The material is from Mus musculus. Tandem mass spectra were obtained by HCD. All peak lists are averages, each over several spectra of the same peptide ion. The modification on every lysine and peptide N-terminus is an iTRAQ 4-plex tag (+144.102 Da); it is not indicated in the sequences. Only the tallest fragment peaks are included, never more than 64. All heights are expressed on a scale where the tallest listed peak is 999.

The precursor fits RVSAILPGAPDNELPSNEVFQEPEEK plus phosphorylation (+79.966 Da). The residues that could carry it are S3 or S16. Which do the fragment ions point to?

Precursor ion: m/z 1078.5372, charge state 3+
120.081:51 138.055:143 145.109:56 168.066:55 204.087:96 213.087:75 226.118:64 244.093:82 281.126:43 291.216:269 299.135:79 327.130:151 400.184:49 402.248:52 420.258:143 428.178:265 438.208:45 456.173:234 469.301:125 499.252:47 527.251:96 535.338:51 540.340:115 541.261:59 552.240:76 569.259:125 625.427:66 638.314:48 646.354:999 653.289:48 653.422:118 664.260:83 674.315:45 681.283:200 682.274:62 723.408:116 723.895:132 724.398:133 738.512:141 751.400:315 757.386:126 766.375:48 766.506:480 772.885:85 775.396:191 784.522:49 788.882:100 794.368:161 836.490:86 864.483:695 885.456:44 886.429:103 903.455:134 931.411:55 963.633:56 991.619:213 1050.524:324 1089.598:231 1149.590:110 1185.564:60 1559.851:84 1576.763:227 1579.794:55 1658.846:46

What is seen for b5 at 751.400, b6 at 864.483 and b9 at 1089.598 fits S3 and does not fit S16. The peptide is RVS[Phospho]AILPGAPDNELPSNEVFQEPEEK; the site is S3.

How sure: firm, 99%
Annotated peaks:
120.081 → imm F
145.109 → tag ion
213.087 → int(PD)
226.118 → int(PGA)
244.093 → int(NE)
281.126 → int(PSN-H2O)
291.216 → y1
299.135 → int(PSN)
327.130 → int(PDN)
402.248 → y2-H2O
420.258 → y2
428.178 → int(PSNE)
456.173 → int(PDNE)
469.301 → b3-H3PO4
527.251 → int(PSNEV)
540.340 → b4-H3PO4
552.240 → int(PGAPDN)
569.259 → int(PDNEL)
638.314 → b4
646.354 → y4
653.422 → b5-H3PO4
674.315 → int(PSNEVF)
723.408 → a5
723.895 → b13-H3PO4 2+
724.398 → b13-H3PO4 2+ isotope
751.400 → b5
757.386 → y5-H2O
766.506 → b6-H3PO4
772.885 → b13 2+
775.396 → y5
788.882 → y12 2+
836.490 → a6
864.483 → b6
886.429 → y6-NH3
903.455 → y6
991.619 → b9-H3PO4
1050.524 → y7
1089.598 → b9
1149.590 → y8
1185.564 → y20 2+
1576.763 → y12